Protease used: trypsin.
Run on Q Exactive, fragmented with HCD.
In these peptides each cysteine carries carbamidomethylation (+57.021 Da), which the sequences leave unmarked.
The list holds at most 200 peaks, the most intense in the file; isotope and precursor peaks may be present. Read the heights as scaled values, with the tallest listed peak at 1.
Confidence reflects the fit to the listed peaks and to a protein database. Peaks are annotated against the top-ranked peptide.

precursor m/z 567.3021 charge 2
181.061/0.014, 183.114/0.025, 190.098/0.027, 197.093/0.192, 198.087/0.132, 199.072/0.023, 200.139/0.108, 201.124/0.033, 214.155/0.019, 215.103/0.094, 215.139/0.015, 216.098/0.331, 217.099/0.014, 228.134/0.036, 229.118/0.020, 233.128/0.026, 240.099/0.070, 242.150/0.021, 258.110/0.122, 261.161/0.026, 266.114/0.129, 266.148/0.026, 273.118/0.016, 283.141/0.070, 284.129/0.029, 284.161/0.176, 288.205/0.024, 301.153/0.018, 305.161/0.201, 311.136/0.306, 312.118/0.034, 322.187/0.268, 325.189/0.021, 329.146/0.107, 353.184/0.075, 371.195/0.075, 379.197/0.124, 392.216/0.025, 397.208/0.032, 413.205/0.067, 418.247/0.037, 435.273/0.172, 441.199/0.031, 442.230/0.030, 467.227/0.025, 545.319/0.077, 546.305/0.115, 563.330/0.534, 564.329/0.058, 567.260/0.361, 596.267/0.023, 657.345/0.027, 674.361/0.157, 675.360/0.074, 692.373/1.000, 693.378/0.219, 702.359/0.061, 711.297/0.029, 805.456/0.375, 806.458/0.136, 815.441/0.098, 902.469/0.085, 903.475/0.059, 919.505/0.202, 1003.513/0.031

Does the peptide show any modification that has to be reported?
Yes, namely acetylation on the N-terminus.

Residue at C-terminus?
It is arginine (R).

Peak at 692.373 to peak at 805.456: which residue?
With a residue mass of 113.084, leucine or isoleucine (L/I) matches the gap of 113.083.

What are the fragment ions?
y2 322.187; y3 435.273; y4 563.330; y5 692.373; y6 805.456; y7 919.505; b2 215.103; b3 329.146; b4 442.230; y2-NH3 305.161; y3-NH3 418.247; y4-H2O 545.319; y4-NH3 546.305; y5-H2O 674.361; y7-NH3 902.469; y8-NH3 1003.513; b2-H2O 197.093; b3-H2O 311.136; b3-NH3 312.118; a3 301.153; internal TN-H2O 198.087; internal NI-CO 200.139; internal QI-CO 214.155; internal TN 216.098; internal NI 228.134; internal EQ-H2O 240.099; internal QI 242.150; internal EQ 258.110; internal IF 261.161; internal IEQ-H2O 353.184; internal IEQ 371.195; internal TN iso1 217.099; y4 iso1 564.329; y5-H2O iso1 675.360; y5 iso1 693.378; y6 iso1 806.458; y7-NH3 iso1 903.475

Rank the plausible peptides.
[Acetyl]-ATNIEQIFR, 99%